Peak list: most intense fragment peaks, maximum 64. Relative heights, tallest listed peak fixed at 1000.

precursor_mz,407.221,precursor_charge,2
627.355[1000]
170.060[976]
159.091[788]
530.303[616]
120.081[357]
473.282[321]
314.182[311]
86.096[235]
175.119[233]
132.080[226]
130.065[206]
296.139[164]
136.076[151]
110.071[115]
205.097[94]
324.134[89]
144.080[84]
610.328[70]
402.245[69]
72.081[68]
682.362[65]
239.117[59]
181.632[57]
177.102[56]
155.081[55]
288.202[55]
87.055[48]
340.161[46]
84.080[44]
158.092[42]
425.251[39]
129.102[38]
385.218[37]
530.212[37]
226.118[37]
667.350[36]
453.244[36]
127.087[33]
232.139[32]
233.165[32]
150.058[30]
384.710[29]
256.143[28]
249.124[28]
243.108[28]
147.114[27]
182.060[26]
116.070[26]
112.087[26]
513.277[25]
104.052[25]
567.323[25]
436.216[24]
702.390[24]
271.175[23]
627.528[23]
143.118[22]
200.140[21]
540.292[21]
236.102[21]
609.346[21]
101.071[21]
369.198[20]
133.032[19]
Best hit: WPGANLR, probability 99%
Formula: C37H56N12O9 | Monoisotopic mass: 812.4293 Da | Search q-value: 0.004 | Neutral mass: 812.427 Da
Assigned peaks: imm. L/I at 86.096 | imm. N at 87.055 | imm. R-NH3 at 112.087 | int PG-CO at 127.087 | int PG at 155.081 | y1-NH3 at 158.092 | imm. W at 159.091 | y1 at 175.119 | int PGA at 226.118 | int GAN at 243.108 | a2 at 256.143 | y2-NH3 at 271.175 | y2 at 288.202 | y6 2+ at 314.182 | int PGAN at 340.161 | y3-NH3 at 385.218 | y3 at 402.245 | int PGANL at 453.244 | y4 at 473.282 | y5-NH3 at 513.277 | y5 at 530.303 | y6-NH3 at 610.328 | y6 at 627.355

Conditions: The specimen is from Arabidopsis thaliana. Experimental condition: genotype: DCS2 overexpression (YFP tag); treatment: immunoprecipitation bait DCS2 (YFP tag). Proteolysis was carried out with trypsin. Note that the data were acquired on Orbitrap Fusion with HCD fragmentation.